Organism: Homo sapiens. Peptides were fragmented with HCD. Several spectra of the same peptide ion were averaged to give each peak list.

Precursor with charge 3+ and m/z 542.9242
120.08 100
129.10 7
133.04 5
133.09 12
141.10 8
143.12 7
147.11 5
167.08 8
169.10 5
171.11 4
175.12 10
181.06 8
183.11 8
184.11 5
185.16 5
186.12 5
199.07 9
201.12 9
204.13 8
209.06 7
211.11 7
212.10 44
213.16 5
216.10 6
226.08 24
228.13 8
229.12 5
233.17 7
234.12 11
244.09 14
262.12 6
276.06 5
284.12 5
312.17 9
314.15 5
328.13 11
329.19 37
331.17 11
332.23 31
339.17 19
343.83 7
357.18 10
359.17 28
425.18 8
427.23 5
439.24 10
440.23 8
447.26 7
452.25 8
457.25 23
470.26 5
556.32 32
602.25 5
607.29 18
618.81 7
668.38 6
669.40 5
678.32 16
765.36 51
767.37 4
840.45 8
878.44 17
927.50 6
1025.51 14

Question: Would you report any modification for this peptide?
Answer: Yes. Mods: carbamidomethylation on C10.

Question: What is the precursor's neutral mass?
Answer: Result 1625.751 Da; calc: (m/z − 1.00728) × 3.

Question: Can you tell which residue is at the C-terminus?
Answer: Glycine, i.e. G.

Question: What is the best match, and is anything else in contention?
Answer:
  ENFPNFLSAC[+57.0215]DKKG (0.99)

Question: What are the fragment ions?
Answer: immonium F = 120.08, immonium C(cam) = 133.04, y2-H2O = 186.12, y2 = 204.13, a2 = 216.10, b2-H2O = 226.08, b2 = 244.09, y3 = 332.23, internal NFP = 359.17, y4 = 447.26, b5 = 602.25, y5 = 607.29, y11²⁺ = 618.81, y6 = 678.32, y7 = 765.36, y8 = 878.44, y9 = 1025.51

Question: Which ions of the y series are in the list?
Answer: y2, y3, y4, y5, y6, y7, y8, y9 and y11.

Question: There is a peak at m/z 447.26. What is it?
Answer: The peak at m/z 447.26 is y4: the last 4 residues (DKKG), charge 1+.

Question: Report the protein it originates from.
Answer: Protein S100-A7A (S100A7A, Q86SG5), residues 38 to 51 (shared; other genes: 1).

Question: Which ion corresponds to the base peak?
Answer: The peak at m/z 120.08 is assigned to immonium F, which represents the immonium ion of phenylalanine.